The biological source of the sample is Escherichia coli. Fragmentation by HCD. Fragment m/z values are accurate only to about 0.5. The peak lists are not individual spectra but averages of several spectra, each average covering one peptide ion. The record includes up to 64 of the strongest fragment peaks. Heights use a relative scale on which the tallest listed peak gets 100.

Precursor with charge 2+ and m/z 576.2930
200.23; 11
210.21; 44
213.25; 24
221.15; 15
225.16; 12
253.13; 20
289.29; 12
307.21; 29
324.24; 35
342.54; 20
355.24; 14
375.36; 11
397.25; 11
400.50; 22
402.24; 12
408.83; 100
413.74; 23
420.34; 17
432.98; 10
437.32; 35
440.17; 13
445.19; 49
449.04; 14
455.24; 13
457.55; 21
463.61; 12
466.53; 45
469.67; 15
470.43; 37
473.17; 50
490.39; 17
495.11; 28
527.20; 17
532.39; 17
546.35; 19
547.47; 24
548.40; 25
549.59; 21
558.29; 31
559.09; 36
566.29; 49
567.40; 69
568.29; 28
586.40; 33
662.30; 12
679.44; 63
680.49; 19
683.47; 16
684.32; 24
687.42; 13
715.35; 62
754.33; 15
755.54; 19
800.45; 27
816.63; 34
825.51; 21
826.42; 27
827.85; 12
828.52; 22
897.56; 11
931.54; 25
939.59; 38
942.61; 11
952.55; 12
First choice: GYDHLEL[+6.0201]NGK
Conf.: near certain
Runners-up: n/a
Modifications: a heavy SILAC label on L7
Share of listed intensity explained: 41%
Bonds covered: 5 of 9
Species: Escherichia coli
Order not shown by the fragments: G1-Y2, L7-K10
Fragment annotation: 437.32 (y4), 566.29 (y5), 679.44 (y6), 816.63 (y7), 408.83 (y7(2+)), 931.54 (y8), 466.53 (y8(2+)), 221.15 (b2), 473.17 (b4), 586.40 (b5), 715.35 (b6), 420.34 (y4-NH3), 455.24 (b4-H2O), 445.19 (a4), 567.40 (precursor-H2O(2+)), 680.49 (y6 isotope)